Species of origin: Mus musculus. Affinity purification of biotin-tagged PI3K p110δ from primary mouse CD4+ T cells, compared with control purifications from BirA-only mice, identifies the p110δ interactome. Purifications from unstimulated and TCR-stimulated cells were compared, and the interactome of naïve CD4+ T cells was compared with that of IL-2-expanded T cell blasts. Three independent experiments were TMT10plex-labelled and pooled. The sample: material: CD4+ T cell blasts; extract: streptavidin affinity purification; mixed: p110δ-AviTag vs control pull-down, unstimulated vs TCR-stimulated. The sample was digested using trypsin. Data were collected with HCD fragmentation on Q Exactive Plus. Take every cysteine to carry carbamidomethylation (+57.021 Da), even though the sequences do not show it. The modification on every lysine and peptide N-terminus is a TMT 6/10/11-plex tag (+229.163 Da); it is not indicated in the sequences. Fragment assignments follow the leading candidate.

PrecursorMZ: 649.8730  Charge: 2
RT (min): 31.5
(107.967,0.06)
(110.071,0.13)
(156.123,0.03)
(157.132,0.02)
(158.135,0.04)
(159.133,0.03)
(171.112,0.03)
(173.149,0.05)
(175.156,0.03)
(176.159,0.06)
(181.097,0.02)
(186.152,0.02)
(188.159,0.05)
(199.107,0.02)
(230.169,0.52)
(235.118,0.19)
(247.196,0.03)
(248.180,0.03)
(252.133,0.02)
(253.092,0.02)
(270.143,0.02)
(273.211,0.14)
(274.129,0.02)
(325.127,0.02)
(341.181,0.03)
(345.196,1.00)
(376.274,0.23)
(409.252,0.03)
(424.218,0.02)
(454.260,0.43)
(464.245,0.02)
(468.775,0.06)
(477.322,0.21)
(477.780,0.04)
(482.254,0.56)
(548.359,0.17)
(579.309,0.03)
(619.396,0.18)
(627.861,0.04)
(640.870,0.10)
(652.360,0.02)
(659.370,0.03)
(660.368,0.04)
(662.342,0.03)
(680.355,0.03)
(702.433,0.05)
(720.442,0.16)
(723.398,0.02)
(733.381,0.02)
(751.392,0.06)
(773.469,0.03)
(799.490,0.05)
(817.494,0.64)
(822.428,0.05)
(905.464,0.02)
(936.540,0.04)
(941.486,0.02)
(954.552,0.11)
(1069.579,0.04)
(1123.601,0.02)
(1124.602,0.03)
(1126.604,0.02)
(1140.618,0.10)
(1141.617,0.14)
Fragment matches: y(1) (376.274); y(2) (477.322); y(3) (548.359); y(4) (619.396); y(5) (720.442); y(6) (817.494); y(6)^2+ (409.252); y(7) (954.552); y(7)^2+ (477.780); b(1) (345.196); b(2) (482.254); b(3) (579.309); b(4) (680.355); b(5) (751.392); b(6) (822.428); y(5)-18 (702.433); y(6)-18 (799.490); y(7)-18 (936.540); y(7)-18^2+ (468.775); b(2)-18 (464.245); b(4)-18 (662.342); b(5)-18 (733.381); b(7)-18 (905.464); a(2) (454.260); a(4) (652.360); a(5) (723.398); parent-18^2+ (640.870); internal PT-28 (171.112); internal PT-18 (181.097); internal PT (199.107); internal HP (235.118); internal PTA-18 (252.133); internal PTA (270.143); internal PTAA (341.181); imm. H (110.071); tag ion (230.169)
Peptide: DHPTAATK
Confidence in the match: 0.99
Not ruled out: -
Molecular formula: C51[13C]8H97N13[15N]2O17; Monoisotopic mass: 1297.7396 Da; Share of listed intensity explained: 82%; Cleavages seen: 7 of 7; Measured neutral mass: 1297.731 Da; Order not fixed by the main ion series: none